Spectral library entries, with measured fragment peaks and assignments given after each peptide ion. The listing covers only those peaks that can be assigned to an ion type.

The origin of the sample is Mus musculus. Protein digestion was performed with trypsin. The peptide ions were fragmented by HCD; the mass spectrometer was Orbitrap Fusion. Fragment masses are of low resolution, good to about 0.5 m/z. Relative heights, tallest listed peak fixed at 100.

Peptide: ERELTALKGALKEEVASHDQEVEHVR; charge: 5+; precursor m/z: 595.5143
654.1:100 y11^2
678.5:92 y18^3
768.5:86 y6
813.5:85 b7
700.4:84 b6
540.3:78 y4
656.2:58 b12^2
175.2:55 y1
639.4:54 y5
411.2:53 y3
785.4:51 b14^2 or a7
896.6:50 y15^2 or y7
618.5:47 y10^2
814.5:46 b7 M+1
703.4:44 y12^2
832.4:29 y14^2
274.2:24 y2
1011.5:24 y8
P(correct): 0.99

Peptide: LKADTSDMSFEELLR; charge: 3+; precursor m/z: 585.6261
659.4:100 y5
530.4:68 y4
201.2:59 y3^2
806.4:58 y6
175.1:54 y1
893.5:49 y7
731.4:48 b7
288.2:42 y2
660.3:41 y5 M+1
401.2:36 y3
120.2:35 imm F
807.5:35 y6 M+1
215.1:24 b4^2
732.5:21 b7 M+1
P(correct): 0.99

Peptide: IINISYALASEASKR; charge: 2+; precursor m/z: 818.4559
1182.6:100 y11
341.3:76 b3
932.5:57 y9
1183.6:52 y11 M+1
1095.6:48 y10
861.5:41 y8
748.4:39 y7
705.6:38 y13^2
199.2:34 a2
227.2:27 b2
677.4:26 y6
933.6:23 y9 M+1
1096.6:22 y10 M+1
1409.7:20 y13
1295.7:19 y12
762.1:17 y14^2
426.4:15 a4
175.2:15 y1
862.5:15 y8 M+1
730.5:14 y7-H2O
749.4:12 y7 M+1
1410.8:12 y13 M+1
592.0:12 y11^2
454.3:12 b4
775.5:11 b7
809.3:11 p-H2O^2
461.3:10 y4
1296.7:9 y12 M+1
648.6:9 y12^2
P(correct): 0.99

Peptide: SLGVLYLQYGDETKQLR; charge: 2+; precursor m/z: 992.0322
1109.6:100 y9
1237.6:81 y10
946.5:76 y8
1350.7:70 y11
814.1:48 y13^2
258.1:47 b3
1238.7:43 y10 M+1
983.3:42 p-H2O^2
1351.7:40 y11 M+1
357.2:37 b4
1110.7:35 y9 M+1
329.2:35 a4
757.4:31 y12^2 or y6-NH3
452.3:28 b5-H2O
947.5:26 y8 M+1
1220.6:24 y10-NH3
175.2:24 y1
339.2:23 b4-H2O
615.4:23 b6-H2O
633.4:23 b6
470.3:23 b5
774.4:21 y6
1513.8:20 y12
201.1:20 b2
856.4:20 b8-H2O
270.2:18 y2-H2O
P(correct): 0.99

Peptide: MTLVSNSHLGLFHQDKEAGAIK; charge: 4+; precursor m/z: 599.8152
684.7:100 y19^3
722.4:91 y20^3
976.8:66 y18^2
707.7:52 y13^2
215.1:37 b2-H2O
205.1:35 a2
1026.2:29 y19^2
233.1:28 b2
441.3:24 y5-H2O
129.2:20 y1-H2O
832.6:20 y15^2
147.1:19 y1
622.6:17 y11^2 or y17^3
588.5:16 y6
876.1:15 y16^2
584.6:15 y16^3
328.2:13 b3-H2O
P(correct): 0.99